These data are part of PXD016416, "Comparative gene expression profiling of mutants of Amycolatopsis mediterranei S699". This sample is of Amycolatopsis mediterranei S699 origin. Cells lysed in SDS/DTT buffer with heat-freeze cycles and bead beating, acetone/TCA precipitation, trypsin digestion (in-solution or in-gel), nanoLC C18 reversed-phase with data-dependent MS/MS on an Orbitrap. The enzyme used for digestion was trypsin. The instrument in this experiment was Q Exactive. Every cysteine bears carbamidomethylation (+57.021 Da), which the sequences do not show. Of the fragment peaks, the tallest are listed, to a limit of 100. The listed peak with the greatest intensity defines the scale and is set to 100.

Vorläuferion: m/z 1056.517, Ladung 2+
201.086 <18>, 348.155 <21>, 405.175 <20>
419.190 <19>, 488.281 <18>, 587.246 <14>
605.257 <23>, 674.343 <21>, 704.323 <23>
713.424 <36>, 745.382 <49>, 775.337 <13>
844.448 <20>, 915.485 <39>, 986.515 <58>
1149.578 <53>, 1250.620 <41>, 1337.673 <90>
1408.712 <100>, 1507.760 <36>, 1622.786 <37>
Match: AEFAADVASTYAAVAGEEALR, near certain
Modifications: none
Chemical formula: C92H142N24O33
Share of listed intensity explained: 93%
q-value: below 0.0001
Source protein: DUF2505 domain-containing protein (RAM_02310, A0A9R0U5W6)
Position in protein: 9-29
Taxon: Amycolatopsis mediterranei
Measured neutral mass: 2111.019 Da
Order not shown by the fragments: A1-E2, G16-E17, E18-R21
Labelled peaks:
488.281	y4
674.343	y6
745.382	y7
844.448	y8
915.485	y9
986.515	y10
1149.578	y11
1250.620	y12
1337.673	y13
1408.712	y14
1507.760	y15
1622.786	y16
201.086	b2
348.155	b3
419.190	b4
605.257	b6
704.323	b7
587.246	b6-H2O
405.175	internal FAAD